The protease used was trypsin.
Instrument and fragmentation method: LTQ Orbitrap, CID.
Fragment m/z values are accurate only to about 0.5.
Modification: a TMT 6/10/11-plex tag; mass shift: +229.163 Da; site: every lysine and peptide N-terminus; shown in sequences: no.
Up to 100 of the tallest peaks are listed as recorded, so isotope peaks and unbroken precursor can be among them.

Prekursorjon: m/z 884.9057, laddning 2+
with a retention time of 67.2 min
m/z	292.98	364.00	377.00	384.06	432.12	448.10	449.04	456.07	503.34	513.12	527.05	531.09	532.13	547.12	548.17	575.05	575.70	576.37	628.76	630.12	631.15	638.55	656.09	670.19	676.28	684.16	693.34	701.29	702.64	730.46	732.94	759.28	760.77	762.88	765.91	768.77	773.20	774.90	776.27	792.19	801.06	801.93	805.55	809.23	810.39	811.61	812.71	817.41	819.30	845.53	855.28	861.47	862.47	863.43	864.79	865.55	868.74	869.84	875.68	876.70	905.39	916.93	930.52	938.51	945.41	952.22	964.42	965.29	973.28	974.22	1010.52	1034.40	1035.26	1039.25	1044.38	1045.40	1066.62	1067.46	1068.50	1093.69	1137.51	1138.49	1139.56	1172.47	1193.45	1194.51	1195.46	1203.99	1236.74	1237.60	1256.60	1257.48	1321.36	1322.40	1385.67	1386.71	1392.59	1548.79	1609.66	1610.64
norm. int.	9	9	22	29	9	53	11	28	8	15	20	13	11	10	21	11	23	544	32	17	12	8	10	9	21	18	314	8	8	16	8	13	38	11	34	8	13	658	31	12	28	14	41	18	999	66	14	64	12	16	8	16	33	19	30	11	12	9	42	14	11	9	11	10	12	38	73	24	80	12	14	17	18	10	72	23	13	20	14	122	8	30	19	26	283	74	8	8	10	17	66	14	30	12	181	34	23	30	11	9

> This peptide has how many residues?
It has 13 residues.

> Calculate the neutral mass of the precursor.
1767.797 Da, where the mass equals 2 times (m/z − 1.00728).

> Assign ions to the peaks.
576.37 -> b3 | 1193.45 -> y10 | 1385.67 -> b10 | 1093.69 -> b8 | 1194.51 -> y10 13C | 964.42 -> b7 | 1256.60 -> b9 | 817.41 -> b6 | 448.10 -> b2 | 952.22 -> y7 | 1386.71 -> b10 13C | 1548.79 -> b11 | 1321.36 -> y11 | 384.06 -> y3 | 965.29 -> b7 13C | 1392.59 -> y12 | 676.28 -> y5 | 548.17 -> a3 | 1257.48 -> b9 13C | 1322.40 -> y11 13C | 449.04 -> b2 13C

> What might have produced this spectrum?
FAQPGSFEYEYAM - confident